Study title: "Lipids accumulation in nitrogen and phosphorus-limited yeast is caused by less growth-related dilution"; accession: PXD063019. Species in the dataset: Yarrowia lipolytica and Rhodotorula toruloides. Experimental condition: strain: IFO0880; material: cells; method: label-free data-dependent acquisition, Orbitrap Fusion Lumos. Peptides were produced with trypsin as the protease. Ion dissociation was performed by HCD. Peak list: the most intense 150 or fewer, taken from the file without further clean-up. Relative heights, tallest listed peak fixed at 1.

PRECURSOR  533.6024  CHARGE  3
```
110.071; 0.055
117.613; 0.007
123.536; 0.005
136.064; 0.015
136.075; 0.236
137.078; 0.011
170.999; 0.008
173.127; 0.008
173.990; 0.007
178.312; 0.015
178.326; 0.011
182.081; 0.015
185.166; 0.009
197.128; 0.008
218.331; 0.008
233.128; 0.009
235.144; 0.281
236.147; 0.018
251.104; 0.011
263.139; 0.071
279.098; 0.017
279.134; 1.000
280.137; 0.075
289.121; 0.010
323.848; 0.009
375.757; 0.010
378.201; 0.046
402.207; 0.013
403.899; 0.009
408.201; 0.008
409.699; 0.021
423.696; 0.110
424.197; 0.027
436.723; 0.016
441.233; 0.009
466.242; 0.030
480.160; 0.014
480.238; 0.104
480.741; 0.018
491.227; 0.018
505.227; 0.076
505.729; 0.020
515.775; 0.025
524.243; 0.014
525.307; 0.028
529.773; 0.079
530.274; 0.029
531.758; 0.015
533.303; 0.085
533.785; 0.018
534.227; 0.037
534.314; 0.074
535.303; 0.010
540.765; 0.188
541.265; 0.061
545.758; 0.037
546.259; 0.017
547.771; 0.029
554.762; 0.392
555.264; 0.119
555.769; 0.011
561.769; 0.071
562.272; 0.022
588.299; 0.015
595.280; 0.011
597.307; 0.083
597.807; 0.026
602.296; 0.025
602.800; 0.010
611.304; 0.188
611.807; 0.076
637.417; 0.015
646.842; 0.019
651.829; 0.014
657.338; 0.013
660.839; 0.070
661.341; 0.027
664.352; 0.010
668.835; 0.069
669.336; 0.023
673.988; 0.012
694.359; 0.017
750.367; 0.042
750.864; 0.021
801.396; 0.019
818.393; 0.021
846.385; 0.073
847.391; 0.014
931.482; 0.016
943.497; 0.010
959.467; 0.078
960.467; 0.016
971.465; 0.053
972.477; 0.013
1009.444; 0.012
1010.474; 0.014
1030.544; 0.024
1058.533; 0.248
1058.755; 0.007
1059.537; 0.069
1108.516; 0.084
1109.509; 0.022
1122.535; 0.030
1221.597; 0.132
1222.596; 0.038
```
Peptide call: VYSGLHEAGGHIVPY
Posterior probability: 99%
Formula: C74H107N19O21 | Theoretical neutral mass: 1597.7889 Da | Error: -2.2 ppm | Matched intensity: 59% | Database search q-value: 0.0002 | Order not shown by the fragments: S3-H6, E7-G10
Peak labels:
* 110.071 = imm H
* 136.075 = imm Y
* 137.078 = imm Y isotope
* 182.081 = y1
* 197.128 = internal-VP
* 235.144 = a2
* 236.147 = a2 isotope
* 251.104 = internal-YS
* 263.139 = b2
* 279.134 = y2
* 280.137 = y2 isotope
* 378.201 = y3
* 545.758 = b11-H2O²⁺
* 546.259 = b11-H2O²⁺ isotope
* 554.762 = b11²⁺
* 555.264 = b11²⁺ isotope
* 555.769 = b11²⁺ 2nd isotope
* 602.296 = b12-H2O²⁺
* 602.800 = b12-H2O²⁺ isotope
* 611.304 = b12²⁺
* 611.807 = b12²⁺ isotope
* 651.829 = b13-H2O²⁺
* 657.338 = b6
* 660.839 = b13²⁺
* 661.341 = b13²⁺ isotope
* 668.835 = y13²⁺
* 669.336 = y13²⁺ isotope
* 750.367 = y14²⁺
* 750.864 = y14²⁺ isotope
* 971.465 = b10
* 1108.516 = b11
* 1221.597 = b12
* 1222.596 = b12 isotope